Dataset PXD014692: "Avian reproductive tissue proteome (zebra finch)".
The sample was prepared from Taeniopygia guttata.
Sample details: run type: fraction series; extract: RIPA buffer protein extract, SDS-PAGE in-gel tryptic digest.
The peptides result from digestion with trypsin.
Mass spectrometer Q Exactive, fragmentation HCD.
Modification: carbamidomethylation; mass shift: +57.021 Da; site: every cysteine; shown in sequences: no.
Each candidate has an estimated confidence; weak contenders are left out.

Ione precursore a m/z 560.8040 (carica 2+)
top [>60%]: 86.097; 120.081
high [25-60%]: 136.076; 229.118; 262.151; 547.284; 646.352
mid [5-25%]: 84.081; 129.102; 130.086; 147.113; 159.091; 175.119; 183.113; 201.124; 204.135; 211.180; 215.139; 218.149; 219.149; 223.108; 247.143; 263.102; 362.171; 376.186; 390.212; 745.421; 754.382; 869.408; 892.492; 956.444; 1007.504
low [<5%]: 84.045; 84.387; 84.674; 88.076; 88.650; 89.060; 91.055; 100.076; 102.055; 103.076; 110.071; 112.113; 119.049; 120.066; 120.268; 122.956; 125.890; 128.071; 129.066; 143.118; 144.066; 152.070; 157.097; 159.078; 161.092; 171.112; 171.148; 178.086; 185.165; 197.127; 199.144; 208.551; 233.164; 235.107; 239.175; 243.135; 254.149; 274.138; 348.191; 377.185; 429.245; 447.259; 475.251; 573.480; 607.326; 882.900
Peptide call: IDFVVGLDSR (99%)
Precursor error: +0.9 ppm
Residues whose order the peaks leave open: I1-D2, G6-D8
Assigned peaks:
- 175.12: y1
- 262.15: y2
- 547.28: y5
- 646.35: y6
- 745.42: y7
- 892.49: y8
- 229.12: b2
- 376.19: b3
- 475.25: b4
- 201.12: a2
- 348.19: a3
- 447.26: a4
- 129.10: VG-CO internal
- 143.12: GL-CO internal
- 157.10: VG internal
- 171.11: GL internal
- 171.15: VV-CO internal
- 199.14: VV internal
- 219.15: FV-CO internal
- 235.11: DF-CO internal
- 247.14: FV internal
- 263.10: DF internal
- 362.17: DFV internal
- 86.10: imm. L/I
- 120.08: imm. F